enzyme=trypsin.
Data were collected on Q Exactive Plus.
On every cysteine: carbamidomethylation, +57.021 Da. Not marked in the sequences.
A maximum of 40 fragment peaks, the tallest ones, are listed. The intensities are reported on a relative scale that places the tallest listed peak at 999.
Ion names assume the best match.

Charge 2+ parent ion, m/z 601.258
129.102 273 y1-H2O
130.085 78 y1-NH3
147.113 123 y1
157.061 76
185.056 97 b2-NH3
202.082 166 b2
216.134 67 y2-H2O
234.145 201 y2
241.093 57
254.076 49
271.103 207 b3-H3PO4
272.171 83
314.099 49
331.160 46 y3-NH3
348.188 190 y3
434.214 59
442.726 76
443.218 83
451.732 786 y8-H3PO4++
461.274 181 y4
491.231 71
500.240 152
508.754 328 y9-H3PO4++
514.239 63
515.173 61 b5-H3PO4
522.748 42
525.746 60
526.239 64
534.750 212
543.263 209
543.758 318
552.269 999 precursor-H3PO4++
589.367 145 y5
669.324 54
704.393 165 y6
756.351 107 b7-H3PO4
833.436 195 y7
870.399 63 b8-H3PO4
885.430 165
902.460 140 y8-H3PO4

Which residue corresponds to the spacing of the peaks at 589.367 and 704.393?
Delta = 115.026; match: aspartate (D) (residue mass 115.027).

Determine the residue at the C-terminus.
K, that is, lysine.

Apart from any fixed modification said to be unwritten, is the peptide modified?
Yes. Modification list: phosphorylation on S3.

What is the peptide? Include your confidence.
SNS[+79.9663]EDKLNSK
Chance of being right: 99%
Other candidates: none close

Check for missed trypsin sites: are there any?
1 missed, following K6.

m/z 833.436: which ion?
The ion at m/z 833.436 is y7, corresponding to the last 7 residues (EDKLNSK), charge 1+.

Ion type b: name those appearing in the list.
b2.

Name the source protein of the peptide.
STE20-like serine/threonine-protein kinase (SLK, Q9H2G2), residues 370 to 379.